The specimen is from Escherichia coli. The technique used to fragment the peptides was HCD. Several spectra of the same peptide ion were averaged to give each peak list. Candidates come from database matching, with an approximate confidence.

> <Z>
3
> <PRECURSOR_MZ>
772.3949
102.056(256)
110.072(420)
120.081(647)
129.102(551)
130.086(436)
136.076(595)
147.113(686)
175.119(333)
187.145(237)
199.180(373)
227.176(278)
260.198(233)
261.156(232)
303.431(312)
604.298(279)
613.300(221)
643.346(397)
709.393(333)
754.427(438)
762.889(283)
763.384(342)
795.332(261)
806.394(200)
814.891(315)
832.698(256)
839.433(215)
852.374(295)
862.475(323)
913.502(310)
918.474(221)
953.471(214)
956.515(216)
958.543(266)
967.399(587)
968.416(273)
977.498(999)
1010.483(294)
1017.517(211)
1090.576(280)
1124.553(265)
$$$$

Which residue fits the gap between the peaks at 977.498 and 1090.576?
The interval measures 113.078 and matches leucine or isoleucine (L/I), residue mass 113.084.

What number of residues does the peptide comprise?
The peptide has 20 residues.

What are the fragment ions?
y1 +K	147.113
y2 +I	260.198
y3++ +L	187.145
y7	862.475
y8 +D	977.498
y9 +L	1090.576
b2 +II	227.176
b7	839.433
b8 +N	953.471
b9 +G	1010.483
b10 +N	1124.553
b11++ +T	613.300
y1-H2O	129.102
y1-NH3	130.086
y8-CH4SO	913.502
b11-H2O++	604.298
a2	199.180
H immonium	110.072
F immonium	120.081

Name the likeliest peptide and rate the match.
IITHPNF(+15.99)NGNTLDNDIM(+15.99)LIK
Match probability: 99%

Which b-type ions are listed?
b2, b7, b8, b9, b10 and b11.

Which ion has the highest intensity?
Ion: y8. m/z: 977.498. Corresponds to the last 8 residues (DNDIMLIK), charge 1+.